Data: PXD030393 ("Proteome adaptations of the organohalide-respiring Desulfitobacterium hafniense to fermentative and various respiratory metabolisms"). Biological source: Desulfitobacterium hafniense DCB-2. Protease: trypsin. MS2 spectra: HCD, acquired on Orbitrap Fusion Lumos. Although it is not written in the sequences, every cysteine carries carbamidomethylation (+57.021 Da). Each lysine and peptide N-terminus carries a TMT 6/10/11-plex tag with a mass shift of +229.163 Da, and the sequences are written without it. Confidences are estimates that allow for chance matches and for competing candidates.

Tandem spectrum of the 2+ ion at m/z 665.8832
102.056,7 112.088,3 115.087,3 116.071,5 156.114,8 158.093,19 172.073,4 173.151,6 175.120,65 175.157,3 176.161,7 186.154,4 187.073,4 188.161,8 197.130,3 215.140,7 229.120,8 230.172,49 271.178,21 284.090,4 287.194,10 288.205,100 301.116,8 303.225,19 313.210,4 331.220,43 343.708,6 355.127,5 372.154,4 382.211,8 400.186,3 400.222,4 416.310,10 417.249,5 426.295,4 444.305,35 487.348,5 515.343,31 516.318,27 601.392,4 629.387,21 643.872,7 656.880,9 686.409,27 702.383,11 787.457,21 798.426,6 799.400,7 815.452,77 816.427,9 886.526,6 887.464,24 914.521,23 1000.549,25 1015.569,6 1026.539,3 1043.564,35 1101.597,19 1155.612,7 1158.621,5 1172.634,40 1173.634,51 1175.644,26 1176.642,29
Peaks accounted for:
175.120 y1 +R
288.205 y2 +L
417.249 y3 +E
516.318 y4 +V
702.383 y6 +GE
816.427 y7 +N
887.464 y8 +A
1000.549 y9 +L
331.220 b1 +T
444.305 b2 +L
515.343 b3 +A
629.387 b4 +N
686.409 b5 +G
815.452 b6 +E
914.521 b7 +V
1043.564 b8 +E
158.093 y1-17
271.178 y2-17
400.222 y3-17
799.400 y7-17
426.295 b2-18
798.426 b6-17
1026.539 b8-17
303.225 a1
416.310 a2
487.348 a3
601.392 a4
787.457 a6
886.526 a7
1015.569 a8
656.880 precursor-18^2
172.073 NG internal
187.073 GE internal
229.120 EV internal
301.116 NGE internal
372.154 ANGE internal
400.186 NGEV internal
102.056 imm(E)
112.088 imm(R-17)
230.172 whole tag
Interpretation: TLANGEVELR
Match confidence: very high, 99%
Chemical formula: C54[13C]4H100N15[15N]O19 | Explained intensity: 74% | Cleavages seen: 9 of 9 | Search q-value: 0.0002 | Source protein: Proline--tRNA ligase (proS, B8FR28) | Neutral mass: 1329.752 Da